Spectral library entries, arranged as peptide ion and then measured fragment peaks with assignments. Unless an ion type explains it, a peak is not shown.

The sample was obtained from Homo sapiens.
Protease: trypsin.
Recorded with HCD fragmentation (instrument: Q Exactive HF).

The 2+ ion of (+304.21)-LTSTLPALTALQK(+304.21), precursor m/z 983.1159
169.10 / 4 internal PA
282.18 / 5 internal LPA
305.21 / 32 cleaved tag
390.30 / 21 a1
418.30 / 65 b1
451.32 / 70 y1
454.27 / 5 internal PALTA
519.35 / 26 b2
561.37 / 5 y2-H2O
562.35 / 11 y2-NH3
567.35 / 7 internal PALTAL
578.38 / 5 a3
579.38 / 45 y2
588.37 / 7 b3-H2O
606.38 / 23 b3
679.43 / 12 a4
689.42 / 31 b4-H2O
692.46 / 32 y3
707.43 / 68 b4
763.50 / 25 y4
792.52 / 19 a5
802.50 / 33 b5-H2O
820.51 / 100 b5
864.55 / 29 y5
917.57 / 5 b6
974.12 / 6 precursor-H2O++
974.61 / 9 precursor-NH3++
977.63 / 14 y6
988.60 / 21 b7
1048.67 / 6 y7
1101.69 / 18 b8
1127.71 / 5 y8-H2O
1128.70 / 5 y8-NH3
1145.72 / 96 y8
1202.74 / 9 b9
1255.76 / 6 b10-H2O
1258.81 / 12 y9
1273.77 / 6 b10
1359.86 / 5 y10
1386.85 / 9 b11
1446.89 / 8 y11
1547.93 / 11 y12
Match confidence: very high, 99%

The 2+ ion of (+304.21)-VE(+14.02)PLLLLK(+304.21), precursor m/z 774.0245
211.14 / 9 internal PL
305.21 / 37 cleaved tag
324.23 / 12 internal PLL
376.29 / 33 a1
404.28 / 100 b1
437.31 / 11 internal PLLL
451.32 / 66 y1
519.35 / 10 a2
547.34 / 92 b2
564.40 / 36 y2
677.49 / 33 y3
729.48 / 9 a4
757.48 / 30 b4
790.57 / 14 y4
870.57 / 39 b5
983.64 / 24 b6
1000.71 / 40 y6
1143.77 / 13 y7
Match confidence: high, 90%